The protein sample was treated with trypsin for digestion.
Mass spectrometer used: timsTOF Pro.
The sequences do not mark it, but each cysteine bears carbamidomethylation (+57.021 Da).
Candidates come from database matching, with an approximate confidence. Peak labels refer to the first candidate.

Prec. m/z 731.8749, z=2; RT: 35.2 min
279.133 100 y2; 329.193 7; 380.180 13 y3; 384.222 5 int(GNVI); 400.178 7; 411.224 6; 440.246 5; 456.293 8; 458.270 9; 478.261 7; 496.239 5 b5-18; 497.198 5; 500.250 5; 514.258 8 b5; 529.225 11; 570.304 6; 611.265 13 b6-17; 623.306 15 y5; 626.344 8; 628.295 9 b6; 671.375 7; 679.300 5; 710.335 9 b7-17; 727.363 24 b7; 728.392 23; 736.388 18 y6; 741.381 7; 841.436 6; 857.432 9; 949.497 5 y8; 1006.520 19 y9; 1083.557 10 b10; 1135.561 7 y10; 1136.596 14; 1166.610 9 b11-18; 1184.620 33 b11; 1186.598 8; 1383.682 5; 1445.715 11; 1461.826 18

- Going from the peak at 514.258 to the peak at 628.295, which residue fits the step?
  Measured gap 114.037 versus residue mass 114.043: a match to asparagine (N).

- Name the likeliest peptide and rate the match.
  VDLEGNVIDKTPY (very high)

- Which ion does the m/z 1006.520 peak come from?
  For m/z 1006.520, the assignment is y9: the last 9 residues (GNVIDKTPY), charge 1+.

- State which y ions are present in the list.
  y2, y3, y5, y6, y8, y9 and y10.

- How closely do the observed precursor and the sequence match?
  Theoretical m/z 731.8748; mass error +0.1 ppm.

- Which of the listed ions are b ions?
  b5, b6, b7, b10 and b11.